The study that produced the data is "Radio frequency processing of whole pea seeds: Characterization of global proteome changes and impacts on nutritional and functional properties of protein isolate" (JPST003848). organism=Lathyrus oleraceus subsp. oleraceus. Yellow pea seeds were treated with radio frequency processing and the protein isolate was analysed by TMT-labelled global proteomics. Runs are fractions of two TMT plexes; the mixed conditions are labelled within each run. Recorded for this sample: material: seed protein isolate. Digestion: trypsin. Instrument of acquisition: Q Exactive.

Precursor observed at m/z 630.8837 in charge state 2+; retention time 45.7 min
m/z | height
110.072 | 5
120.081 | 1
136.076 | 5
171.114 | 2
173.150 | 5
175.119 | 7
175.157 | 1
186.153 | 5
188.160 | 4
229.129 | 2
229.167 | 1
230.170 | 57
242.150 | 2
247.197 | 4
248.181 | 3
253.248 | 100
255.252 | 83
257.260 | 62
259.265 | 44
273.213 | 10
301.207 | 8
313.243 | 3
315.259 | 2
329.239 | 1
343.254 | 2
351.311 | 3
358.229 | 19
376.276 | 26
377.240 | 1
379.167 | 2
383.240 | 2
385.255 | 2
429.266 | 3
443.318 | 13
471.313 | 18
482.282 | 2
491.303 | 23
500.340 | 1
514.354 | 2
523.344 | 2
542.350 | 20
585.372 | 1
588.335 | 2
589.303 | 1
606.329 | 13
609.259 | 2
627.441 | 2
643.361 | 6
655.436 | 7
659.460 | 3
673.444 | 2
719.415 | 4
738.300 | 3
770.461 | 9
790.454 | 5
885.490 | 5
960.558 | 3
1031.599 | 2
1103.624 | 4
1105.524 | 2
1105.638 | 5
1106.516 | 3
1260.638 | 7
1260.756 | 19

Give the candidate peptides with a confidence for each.
(tmt)-LQALDDK(tmt)
Probability correct: 0.99

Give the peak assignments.
whole tag 230.17 | y1 376.28 | y2 491.30 | b3 542.35 | prec 1260.76 | b2 471.31 | a2 443.32 | y3 606.33 | b5 770.46 | b4 655.44 | y5 790.45 | b6 885.49 | y4 719.42 | a1 315.26 | a3 514.35 | b1 343.25 | a4 627.44 | y3-NH3 589.30

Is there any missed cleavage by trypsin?
The peptide contains none.

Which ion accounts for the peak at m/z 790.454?
Identity of m/z 790.454: y5 - the last 5 residues (ALDDK), charge 1+.